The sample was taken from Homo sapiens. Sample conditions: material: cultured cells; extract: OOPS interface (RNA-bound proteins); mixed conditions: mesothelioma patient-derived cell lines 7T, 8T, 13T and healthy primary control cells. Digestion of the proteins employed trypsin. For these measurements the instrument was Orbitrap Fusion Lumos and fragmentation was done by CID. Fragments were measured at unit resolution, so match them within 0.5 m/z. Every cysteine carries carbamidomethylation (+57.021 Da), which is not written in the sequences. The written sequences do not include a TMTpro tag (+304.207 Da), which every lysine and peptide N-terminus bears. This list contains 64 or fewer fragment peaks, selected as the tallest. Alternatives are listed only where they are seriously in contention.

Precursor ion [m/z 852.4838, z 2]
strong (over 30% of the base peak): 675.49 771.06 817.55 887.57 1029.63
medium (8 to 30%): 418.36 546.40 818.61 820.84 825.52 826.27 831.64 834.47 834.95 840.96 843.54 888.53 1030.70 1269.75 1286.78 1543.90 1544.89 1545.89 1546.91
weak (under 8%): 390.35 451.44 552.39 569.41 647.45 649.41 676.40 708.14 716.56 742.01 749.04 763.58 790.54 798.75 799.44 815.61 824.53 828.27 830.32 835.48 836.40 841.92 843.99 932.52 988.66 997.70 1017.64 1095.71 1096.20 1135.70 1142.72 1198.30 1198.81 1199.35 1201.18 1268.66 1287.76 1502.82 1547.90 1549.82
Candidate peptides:
- IQEPN[Deamidated]TFPAILR: 0.99
Elemental formula: C72[13C]7H127N17[15N]2O22
Theoretical neutral mass: 1702.9579 Da
Precursor error: -2.8 ppm
Cleavages seen: 7 of 11
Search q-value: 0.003
Source protein: N-acetylglucosamine-6-sulfatase (GNS, P15586)
Species: Homo sapiens
Neutral mass: 1702.953 Da
Explained peaks: a_1 at 390.35 | b_1 at 418.36 | b_2 at 546.40 | y_5-NH3 at 552.39 | y_5 at 569.41 | a_3 at 647.45 | b_3 at 675.49 | b_3 iso1 at 676.40 | y_6 at 716.56 | y_7-H2O at 799.44 | y_7 at 817.55 | y_7 iso1 at 818.61 | precursor-H2O 2+ at 843.54 | b_5 at 887.57 | b_5 iso1 at 888.53 | y_8 at 932.52 | b_6 at 988.66 | y_9 at 1029.63 | y_9 iso1 at 1030.70 | b_7 at 1135.70 | y_11-H2O at 1268.66 | y_11-NH3 at 1269.75 | y_11 at 1286.78 | y_11 iso1 at 1287.76